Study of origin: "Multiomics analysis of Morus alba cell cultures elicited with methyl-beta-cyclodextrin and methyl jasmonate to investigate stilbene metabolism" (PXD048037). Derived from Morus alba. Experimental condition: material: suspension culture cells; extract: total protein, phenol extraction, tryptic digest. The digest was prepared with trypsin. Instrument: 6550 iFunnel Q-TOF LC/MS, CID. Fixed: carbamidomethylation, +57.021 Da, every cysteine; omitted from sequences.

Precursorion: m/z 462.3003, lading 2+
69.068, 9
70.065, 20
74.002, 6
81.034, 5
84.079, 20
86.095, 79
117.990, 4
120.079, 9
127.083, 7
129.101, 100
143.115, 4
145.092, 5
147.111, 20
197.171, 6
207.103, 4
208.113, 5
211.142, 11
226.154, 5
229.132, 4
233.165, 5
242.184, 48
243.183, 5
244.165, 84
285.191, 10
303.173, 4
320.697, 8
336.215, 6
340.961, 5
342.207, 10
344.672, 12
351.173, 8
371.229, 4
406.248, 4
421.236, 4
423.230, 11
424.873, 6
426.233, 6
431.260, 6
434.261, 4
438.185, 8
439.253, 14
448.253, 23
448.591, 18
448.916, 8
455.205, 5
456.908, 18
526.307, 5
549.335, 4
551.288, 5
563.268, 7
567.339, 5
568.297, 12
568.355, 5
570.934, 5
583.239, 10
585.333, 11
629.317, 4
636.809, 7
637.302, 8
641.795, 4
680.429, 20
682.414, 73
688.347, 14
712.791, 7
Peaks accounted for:
| m/z | ion |
|---|---|
| 70.065 | imm P |
| 84.079 | imm K-NH3 |
| 86.095 | imm L/I |
| 129.101 | y1-H2O+ |
| 147.111 | y1+ |
| 226.154 | y2-H2O+ |
| 242.184 | b2+ |
| 244.165 | y2+ |
| 439.253 | int. PLID |
| 567.339 | y5-H2O+ |
| 680.429 | b6+ |
| 682.414 | y6+ |
Top hit: IKPLIDPK (moderate, 70%)